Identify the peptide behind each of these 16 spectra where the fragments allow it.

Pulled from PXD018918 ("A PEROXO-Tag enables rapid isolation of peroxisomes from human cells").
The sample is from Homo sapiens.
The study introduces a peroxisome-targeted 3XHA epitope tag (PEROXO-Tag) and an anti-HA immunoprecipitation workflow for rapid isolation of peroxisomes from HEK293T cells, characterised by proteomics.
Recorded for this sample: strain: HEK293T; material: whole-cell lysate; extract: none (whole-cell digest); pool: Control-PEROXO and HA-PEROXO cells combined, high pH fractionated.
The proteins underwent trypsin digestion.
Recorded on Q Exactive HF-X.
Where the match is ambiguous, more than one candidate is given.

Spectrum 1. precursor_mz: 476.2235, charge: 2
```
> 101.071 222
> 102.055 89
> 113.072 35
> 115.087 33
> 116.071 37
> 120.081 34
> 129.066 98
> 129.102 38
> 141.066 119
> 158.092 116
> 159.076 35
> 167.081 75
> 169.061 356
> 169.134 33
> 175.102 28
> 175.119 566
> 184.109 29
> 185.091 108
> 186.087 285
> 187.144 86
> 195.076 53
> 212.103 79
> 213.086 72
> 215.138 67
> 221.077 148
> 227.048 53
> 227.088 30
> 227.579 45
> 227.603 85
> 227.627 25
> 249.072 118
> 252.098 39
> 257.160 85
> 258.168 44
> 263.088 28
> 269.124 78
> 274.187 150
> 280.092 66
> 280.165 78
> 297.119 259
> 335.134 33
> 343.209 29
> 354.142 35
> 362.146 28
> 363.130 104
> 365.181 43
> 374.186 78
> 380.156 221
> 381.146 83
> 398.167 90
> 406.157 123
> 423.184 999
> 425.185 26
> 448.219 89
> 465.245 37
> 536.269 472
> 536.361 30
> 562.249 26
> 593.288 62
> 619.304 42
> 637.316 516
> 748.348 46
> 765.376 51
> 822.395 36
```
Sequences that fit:
- EGQTIC(mmts)VR [99%]
PTMs: methylthio (MMTS) blocking on C6
Source protein: Protein arginine N-methyltransferase 5 (PRMT5, O14744)
Location: 594-601
Neutral mass: 950.432 Da
Order taken from the database: none
Identified fragments:
175.119	y1
274.187	y2
423.184	y3
536.269	y4
637.316	y5
765.376	y6
822.395	y7
158.092	y1-17
257.160	y2-17
406.157	y3-17
619.304	y5-18
748.348	y6-17
374.186	y6-18(2+)
169.061	b2-18
297.119	b3-18
398.167	b4-18
102.055	a1
159.076	a2
186.087	internal-GQ
187.144	internal-TI-28
215.138	internal-TI
221.077	internal-C(mmts)V-28
249.072	internal-C(mmts)V
263.088	internal-IC(mmts)
101.071	Imm-Q

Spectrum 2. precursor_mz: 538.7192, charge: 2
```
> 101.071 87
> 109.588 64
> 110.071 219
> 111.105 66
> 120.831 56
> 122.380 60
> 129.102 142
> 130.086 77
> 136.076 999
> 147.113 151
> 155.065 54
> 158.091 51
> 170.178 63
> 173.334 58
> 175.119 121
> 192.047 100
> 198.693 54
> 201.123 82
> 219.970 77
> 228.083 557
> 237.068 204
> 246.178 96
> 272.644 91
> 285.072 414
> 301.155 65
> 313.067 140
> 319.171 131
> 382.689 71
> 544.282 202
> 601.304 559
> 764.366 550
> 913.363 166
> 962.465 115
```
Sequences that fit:
- YC(mmts)YGPQGSR [99%]
PTMs: methylthio (MMTS) blocking on C2
Source protein: Isoform 2 of Peptidyl-prolyl cis-trans isomerase FKBP8 (FKBP8, Q14318-2)
Location: 177-185
Neutral mass: 1075.424 Da
Order taken from the database: P5-Q6, G7-S8
Identified fragments:
175.119	y1
319.171	y3
544.282	y5
272.644	y5(2+)
601.304	y6
301.155	y6(2+)
764.366	y7
382.689	y7(2+)
913.363	y8
313.067	b2
158.091	y1-17
285.072	a2
101.071	Imm-Q
136.076	Imm-Y

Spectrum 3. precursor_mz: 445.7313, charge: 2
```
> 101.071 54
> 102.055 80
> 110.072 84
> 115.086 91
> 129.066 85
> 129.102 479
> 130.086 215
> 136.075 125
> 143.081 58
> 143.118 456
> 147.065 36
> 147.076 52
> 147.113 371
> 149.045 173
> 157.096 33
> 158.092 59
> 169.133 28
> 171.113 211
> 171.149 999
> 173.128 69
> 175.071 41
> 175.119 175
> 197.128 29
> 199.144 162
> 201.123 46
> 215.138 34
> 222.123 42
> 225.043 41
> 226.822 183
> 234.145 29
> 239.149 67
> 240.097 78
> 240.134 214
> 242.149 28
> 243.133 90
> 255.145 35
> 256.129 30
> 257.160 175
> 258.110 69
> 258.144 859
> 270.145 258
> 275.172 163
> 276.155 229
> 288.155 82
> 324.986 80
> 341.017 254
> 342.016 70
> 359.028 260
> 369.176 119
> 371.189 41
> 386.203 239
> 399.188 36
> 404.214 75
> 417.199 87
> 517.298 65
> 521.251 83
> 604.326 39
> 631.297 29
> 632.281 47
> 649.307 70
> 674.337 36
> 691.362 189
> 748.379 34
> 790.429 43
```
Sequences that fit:
- AAVQTNMR [90%]
PTMs: none
Source protein: Ubiquitin-associated domain-containing protein 1 (UBAC1, Q9BSL1)
Location: 139-146
Neutral mass: 889.448 Da
Order taken from the database: T5-M7
Identified fragments:
175.119	y1
521.251	y4
649.307	y5
748.379	y6
143.081	b2
242.149	b3
158.092	y1-17
631.297	y5-18
632.281	y5-17
115.086	a2
101.071	Imm-Q

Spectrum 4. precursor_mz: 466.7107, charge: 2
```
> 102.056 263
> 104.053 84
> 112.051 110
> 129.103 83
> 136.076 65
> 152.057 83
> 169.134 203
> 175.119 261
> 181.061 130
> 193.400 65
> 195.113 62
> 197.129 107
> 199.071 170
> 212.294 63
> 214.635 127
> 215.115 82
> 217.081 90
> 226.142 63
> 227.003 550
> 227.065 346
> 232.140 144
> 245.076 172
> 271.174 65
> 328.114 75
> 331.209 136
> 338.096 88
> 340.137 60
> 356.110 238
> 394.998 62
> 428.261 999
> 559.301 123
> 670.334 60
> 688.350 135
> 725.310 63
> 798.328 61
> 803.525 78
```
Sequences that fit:
- EDEMPVGR [99%]
PTMs: none
Source protein: Receptor-type tyrosine-protein phosphatase F (PTPRF, P10586)
Location: 275-282
Neutral mass: 931.407 Da
Order taken from the database: E1-D2
Identified fragments:
175.119	y1
232.140	y2
331.209	y3
428.261	y4
214.635	y4(2+)
559.301	y5
688.350	y6
245.076	b2
215.115	y2-17
670.334	y6-18
227.065	b2-18
356.110	b3-18
102.056	a1
217.081	a2
169.134	internal-PV-28
197.129	internal-PV
104.053	Imm-M

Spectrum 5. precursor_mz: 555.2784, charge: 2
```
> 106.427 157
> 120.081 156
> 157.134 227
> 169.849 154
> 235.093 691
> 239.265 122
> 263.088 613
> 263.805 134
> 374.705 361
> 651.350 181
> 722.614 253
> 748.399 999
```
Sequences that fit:
- C(mmts)LVPEVTFR [90%]
PTMs: methylthio (MMTS) blocking on C1
Source protein: Enhancer of mRNA-decapping protein 3 (EDC3, Q96F86)
Location: 47-55
Neutral mass: 1108.542 Da
Order taken from the database: C1-L2, E5-R9
Identified fragments:
651.350	y5
748.399	y6
374.705	y6(2+)
263.088	b2
235.093	a2
120.081	Imm-F

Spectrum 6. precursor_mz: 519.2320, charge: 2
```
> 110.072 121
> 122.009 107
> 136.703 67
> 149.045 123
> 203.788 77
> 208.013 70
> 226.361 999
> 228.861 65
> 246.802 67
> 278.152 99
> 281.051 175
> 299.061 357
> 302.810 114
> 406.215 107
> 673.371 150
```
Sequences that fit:
- AGC(mmts)SPAVQMK [90%]
PTMs: methylthio (MMTS) blocking on C3
Source protein: E3 SUMO-protein ligase PIAS1 (PIAS1, O75925)
Location: 47-56
Neutral mass: 1036.449 Da
Order taken from the database: A1-S4, P5-V7, M9-K10
Identified fragments:
278.152	y2
406.215	y3
673.371	y6

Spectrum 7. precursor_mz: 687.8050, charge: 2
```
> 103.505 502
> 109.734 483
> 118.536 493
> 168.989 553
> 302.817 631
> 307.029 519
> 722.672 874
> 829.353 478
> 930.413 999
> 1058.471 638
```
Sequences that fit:
- TGGTQTDLFTC(mmts)GK [90%]
PTMs: methylthio (MMTS) blocking on C11
Neutral mass: 1373.595 Da
Order taken from the database: T1-T4, D7-K13
Identified fragments:
829.353	y7
930.413	y8
1058.471	y9

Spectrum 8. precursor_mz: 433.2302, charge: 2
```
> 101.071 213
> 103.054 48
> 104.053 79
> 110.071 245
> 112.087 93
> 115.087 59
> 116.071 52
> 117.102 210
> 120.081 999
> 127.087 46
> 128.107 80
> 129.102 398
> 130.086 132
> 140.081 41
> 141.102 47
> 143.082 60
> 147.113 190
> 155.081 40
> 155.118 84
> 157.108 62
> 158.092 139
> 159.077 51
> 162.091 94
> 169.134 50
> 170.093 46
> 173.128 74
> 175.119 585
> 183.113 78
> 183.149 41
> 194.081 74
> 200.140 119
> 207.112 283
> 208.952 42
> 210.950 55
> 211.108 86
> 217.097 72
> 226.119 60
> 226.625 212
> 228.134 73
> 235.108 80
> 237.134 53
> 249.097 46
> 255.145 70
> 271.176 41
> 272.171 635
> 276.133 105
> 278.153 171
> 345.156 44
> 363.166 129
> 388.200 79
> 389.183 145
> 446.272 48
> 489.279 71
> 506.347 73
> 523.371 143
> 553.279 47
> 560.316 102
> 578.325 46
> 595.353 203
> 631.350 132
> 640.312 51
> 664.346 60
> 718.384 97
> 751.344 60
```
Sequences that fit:
- FSAASNLR [99%]
PTMs: none
Source protein: Zinc finger protein 771 (ZNF771, Q7L3S4)
Location: 128-135
Neutral mass: 864.446 Da
Order taken from the database: S5-L7
Identified fragments:
175.119	y1
489.279	y4
560.316	y5
631.350	y6
718.384	y7
235.108	b2
157.108	y1-18
158.092	y1-17
271.176	y2-17
217.097	b2-18
207.112	a2
278.153	a3
112.087	Imm-R-17
120.081	Imm-F

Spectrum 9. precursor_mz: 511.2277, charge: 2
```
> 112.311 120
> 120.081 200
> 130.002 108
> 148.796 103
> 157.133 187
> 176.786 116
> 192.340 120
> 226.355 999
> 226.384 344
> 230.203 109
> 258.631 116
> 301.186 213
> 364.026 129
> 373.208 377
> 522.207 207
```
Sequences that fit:
- IAWEC(mmts)PEK [90%]
PTMs: methylthio (MMTS) blocking on C5
Source protein: (E3-independent) E2 ubiquitin-conjugating enzyme (UBE2O, Q9C0C9)
Location: 366-373
Neutral mass: 1020.441 Da
Order taken from the database: I1-E4, P6-K8
Identified fragments:
373.208	y3
522.207	y4
157.133	a2

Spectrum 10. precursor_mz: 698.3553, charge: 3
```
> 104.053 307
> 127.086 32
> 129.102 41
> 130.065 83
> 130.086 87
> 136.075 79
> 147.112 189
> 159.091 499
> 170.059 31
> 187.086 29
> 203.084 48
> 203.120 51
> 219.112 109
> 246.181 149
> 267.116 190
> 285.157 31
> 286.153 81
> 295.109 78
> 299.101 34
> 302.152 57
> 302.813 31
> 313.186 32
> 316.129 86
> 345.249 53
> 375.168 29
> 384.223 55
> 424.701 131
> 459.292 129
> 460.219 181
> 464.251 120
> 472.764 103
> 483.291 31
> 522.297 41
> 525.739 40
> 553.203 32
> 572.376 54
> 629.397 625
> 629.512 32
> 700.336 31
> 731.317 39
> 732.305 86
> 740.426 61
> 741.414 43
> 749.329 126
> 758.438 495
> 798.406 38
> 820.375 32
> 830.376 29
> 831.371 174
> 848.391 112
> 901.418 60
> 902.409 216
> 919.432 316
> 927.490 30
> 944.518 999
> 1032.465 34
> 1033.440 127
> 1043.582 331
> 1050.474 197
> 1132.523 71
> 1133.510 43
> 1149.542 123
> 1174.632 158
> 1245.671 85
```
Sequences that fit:
- YMNSGPVVAMVWEGLNVVK [99%]
PTMs: none
Neutral mass: 2092.044 Da
Order taken from the database: Y1-M2, N3-G5, P6-V7
Identified fragments:
147.112	y1
246.181	y2
345.249	y3
459.292	y4
572.376	y5
629.397	y6
758.438	y7
944.518	y8
472.764	y8(2+)
1043.582	y9
522.297	y9(2+)
1174.632	y10
1245.671	y11
295.109	b2
553.203	b5
749.329	b7
848.391	b8
919.432	b9
1050.474	b10
1149.542	b11
129.102	y1-18
130.086	y1-17
740.426	y7-18
741.414	y7-17
927.490	y8-17
464.251	y8-17(2+)
731.317	b7-18
732.305	b7-17
831.371	b8-17
901.418	b9-18
902.409	b9-17
1032.465	b10-18
1033.440	b10-17
1132.523	b11-17
267.116	a2
203.084	internal-AM
285.157	internal-GLN
286.153	internal-VW
302.152	internal-VAM
313.186	internal-NVV
316.129	internal-WE
384.223	internal-GLNV
104.053	Imm-M
136.075	Imm-Y
159.091	Imm-W

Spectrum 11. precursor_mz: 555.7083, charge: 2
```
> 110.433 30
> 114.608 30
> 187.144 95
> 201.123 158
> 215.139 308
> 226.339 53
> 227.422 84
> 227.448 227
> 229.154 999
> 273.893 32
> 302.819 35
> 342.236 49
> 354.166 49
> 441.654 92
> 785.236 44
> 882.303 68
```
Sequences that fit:
- DIPDC(mmts)PC(mmts)GAK [60%]
Neutral mass: 1109.402 Da
Identified fragments:
785.236	y7
882.303	y8
441.654	y8(2+)
201.123	a2

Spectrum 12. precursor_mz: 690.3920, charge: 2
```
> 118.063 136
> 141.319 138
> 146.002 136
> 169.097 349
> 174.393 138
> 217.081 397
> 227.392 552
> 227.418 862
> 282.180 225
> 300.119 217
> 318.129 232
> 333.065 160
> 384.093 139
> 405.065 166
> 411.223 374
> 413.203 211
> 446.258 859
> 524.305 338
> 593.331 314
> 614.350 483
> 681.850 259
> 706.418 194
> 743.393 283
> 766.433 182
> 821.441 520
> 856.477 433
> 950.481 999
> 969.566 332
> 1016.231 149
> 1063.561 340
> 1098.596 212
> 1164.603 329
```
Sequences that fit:
- PALELLEPIEQK [90%]
PTMs: none
Neutral mass: 1378.769 Da
Order taken from the database: P1-A2, P8-K12
Identified fragments:
614.350	y5
743.393	y6
856.477	y7
969.566	y8
1098.596	y9
169.097	b2
282.180	b3
411.223	b4
524.305	b5
766.433	b7

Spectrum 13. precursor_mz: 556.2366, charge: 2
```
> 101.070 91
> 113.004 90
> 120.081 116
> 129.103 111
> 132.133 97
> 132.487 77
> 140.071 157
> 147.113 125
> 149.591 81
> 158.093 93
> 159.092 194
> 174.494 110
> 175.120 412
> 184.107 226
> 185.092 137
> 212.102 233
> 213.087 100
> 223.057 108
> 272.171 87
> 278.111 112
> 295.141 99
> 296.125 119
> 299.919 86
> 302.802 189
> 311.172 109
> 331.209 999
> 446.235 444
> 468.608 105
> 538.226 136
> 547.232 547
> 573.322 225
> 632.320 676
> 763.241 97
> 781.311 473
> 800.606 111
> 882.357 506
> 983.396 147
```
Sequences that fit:
- QTTC(mmts)WDGVR [99%]
PTMs: methylthio (MMTS) blocking on C4
Source protein: Thymocyte nuclear protein 1 (THYN1, Q9P016)
Location: 86-94
Neutral mass: 1110.459 Da
Order taken from the database: G7-V8
Identified fragments:
175.120	y1
331.209	y3
446.235	y4
632.320	y5
781.311	y6
882.357	y7
983.396	y8
158.093	y1-17
212.102	b2-18
213.087	b2-17
101.070	a1
547.232	precursor-18(2+)
159.092	Imm-W

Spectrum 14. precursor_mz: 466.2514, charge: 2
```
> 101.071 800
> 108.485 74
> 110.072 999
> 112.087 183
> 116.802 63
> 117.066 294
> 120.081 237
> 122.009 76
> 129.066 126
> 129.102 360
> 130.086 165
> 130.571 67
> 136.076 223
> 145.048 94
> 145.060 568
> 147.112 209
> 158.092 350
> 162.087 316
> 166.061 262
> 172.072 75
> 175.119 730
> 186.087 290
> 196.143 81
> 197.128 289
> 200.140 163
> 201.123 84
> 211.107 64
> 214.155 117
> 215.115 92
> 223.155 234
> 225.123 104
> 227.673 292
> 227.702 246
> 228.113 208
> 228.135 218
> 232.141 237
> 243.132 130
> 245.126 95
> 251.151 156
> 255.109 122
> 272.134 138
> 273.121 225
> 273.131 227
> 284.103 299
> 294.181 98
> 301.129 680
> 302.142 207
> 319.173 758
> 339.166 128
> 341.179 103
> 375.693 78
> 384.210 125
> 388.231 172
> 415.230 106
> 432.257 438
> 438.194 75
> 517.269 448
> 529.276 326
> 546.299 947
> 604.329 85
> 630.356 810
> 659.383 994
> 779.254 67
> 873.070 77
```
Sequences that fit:
- SGQLNLSGR [99%]
PTMs: none
Source protein: Leucine-rich repeat-containing protein 40 (LRRC40, Q9H9A6)
Location: 38-46
Neutral mass: 930.488 Da
Order taken from the database: S1-G2
Identified fragments:
175.119	y1
232.141	y2
319.173	y3
432.257	y4
546.299	y5
659.383	y6
145.060	b2
273.121	b3
158.092	y1-17
215.115	y2-17
302.142	y3-17
415.230	y4-17
529.276	y5-17
255.109	b3-18
117.066	a2
245.126	a3
101.071	Imm-Q
112.087	Imm-R-17

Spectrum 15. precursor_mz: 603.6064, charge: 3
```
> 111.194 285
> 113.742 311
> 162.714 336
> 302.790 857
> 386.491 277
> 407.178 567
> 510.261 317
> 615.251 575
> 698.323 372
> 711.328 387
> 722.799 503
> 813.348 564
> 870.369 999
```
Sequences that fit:
- PSETPQAEVGPTGC(mmts)PHR [90%]
PTMs: methylthio (MMTS) blocking on C14
Source protein: Cystathionine beta-synthase (CBS, P35520)
Location: 2-18
Neutral mass: 1807.797 Da
Order taken from the database: P1-A7, E8-V9, P11-T12, G13-R17
Identified fragments:
615.251	y5
813.348	y7
407.178	y7(2+)
870.369	y8
711.328	b7

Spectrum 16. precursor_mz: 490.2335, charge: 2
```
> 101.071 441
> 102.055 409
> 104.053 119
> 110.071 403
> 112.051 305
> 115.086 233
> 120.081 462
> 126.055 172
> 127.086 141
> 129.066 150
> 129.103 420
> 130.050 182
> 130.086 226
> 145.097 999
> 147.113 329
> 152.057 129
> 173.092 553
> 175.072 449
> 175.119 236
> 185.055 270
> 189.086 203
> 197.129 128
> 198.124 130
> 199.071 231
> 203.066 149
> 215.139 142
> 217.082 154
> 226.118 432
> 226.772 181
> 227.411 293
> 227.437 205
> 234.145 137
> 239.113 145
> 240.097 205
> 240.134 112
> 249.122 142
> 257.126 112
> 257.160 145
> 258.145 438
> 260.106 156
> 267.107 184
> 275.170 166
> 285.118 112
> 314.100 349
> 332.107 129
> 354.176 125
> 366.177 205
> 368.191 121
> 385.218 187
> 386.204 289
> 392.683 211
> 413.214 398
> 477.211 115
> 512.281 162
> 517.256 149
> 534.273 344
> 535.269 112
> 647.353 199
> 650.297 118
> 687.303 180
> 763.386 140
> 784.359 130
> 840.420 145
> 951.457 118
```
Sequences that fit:
- ESLTEDASK [80%]
- DSEIMQQK isolated at M+1 [15%]
The evidence is split between these peptides.
Neutral mass: 978.452 Da
Identified fragments (top candidate):
147.113	y1
234.145	y2
650.297	y6
763.386	y7
217.082	b2
129.103	y1-18
130.086	y1-17
199.071	b2-18
102.055	a1
189.086	a2